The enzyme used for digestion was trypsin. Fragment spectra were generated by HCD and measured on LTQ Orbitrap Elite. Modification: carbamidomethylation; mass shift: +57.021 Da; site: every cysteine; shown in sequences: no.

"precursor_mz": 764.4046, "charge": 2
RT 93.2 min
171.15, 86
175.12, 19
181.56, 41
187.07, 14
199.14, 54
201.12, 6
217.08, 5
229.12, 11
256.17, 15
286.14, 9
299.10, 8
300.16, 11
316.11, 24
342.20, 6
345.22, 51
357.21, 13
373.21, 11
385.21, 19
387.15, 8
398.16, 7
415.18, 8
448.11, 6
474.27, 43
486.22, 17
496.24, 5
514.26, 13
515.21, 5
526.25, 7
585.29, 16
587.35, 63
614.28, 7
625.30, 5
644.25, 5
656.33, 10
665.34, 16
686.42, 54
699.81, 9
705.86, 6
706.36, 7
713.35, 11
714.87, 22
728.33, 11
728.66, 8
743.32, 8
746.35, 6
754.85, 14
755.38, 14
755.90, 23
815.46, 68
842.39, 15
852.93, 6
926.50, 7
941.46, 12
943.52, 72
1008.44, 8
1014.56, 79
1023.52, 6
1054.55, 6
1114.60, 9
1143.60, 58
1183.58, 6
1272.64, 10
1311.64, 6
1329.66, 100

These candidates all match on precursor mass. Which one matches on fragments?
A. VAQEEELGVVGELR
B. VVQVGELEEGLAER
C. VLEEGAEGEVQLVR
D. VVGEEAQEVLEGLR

Candidate D: VVGEEAQEVLEGLR. The b and y ion matches total 4 for A, 5 for B, 3 for C and 23 for D.

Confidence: near certain
Fragment assignments: 1329.66 y12, 171.15 a2, 1014.56 y9, 943.52 y8, 815.46 y7, 587.35 y5, 1143.60 y10, 686.42 y6, 199.14 b2, 345.22 y3, 474.27 y4, 316.11 int(GEE), 755.90 p-NH3²⁺, 714.87 y13²⁺, 385.21 b4, 175.12 y1, 665.34 y12²⁺, 585.29 b6, 842.39 b8, 256.17 b3, 187.07 int(GE), 514.26 b5, 357.21 a4, 941.46 b9, 229.12 int(EV), 713.35 b7, 300.16 int(LEG), 656.33 y12-H2O²⁺, 1272.64 y11, 286.14 int(VGE), 387.15 int(GEEA), 415.18 int(VGEE), 926.50 y8-NH3, 706.36 y13-NH3²⁺, 1311.64 y12-H2O, 1183.58 b11, 1054.55 b10, 342.20 int(EVL), 705.86 y13-H2O²⁺, 201.12 int(EV-CO), 496.24 b5-H2O